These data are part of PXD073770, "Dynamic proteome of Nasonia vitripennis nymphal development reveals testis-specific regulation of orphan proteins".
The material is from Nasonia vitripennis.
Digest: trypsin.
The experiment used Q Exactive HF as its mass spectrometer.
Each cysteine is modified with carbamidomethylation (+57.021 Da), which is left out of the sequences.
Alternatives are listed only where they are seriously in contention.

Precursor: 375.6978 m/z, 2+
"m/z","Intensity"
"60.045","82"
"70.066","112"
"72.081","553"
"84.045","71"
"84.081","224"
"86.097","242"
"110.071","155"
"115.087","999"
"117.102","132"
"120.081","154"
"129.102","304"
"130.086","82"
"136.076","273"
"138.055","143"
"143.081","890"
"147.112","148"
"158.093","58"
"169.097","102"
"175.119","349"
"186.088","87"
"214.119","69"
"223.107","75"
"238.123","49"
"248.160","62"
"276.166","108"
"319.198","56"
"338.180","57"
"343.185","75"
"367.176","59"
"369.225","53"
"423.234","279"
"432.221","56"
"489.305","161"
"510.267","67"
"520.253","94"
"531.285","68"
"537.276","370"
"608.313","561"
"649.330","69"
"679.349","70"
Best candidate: AAANFTR
Probability correct: 99%
Other contenders: n/a
Mods: none; Calculated monoisotopic mass: 749.3820 Da; Explained intensity: 54%; Backbone bonds with an ion: 6 of 6; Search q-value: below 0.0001; Measured neutral mass: 749.381 Da; Stretches of unproven order: none
Fragment matches: {"115.087": "a_2", "143.081": "b_2", "608.313": "y_5", "537.276": "y_4", "175.119": "y_1", "423.234": "y_3", "120.081": "imm(F)", "276.166": "y_2", "520.253": "y_4-NH3", "186.088": "int(AN)", "679.349": "y_6", "214.119": "b_3", "158.093": "y_1-NH3"}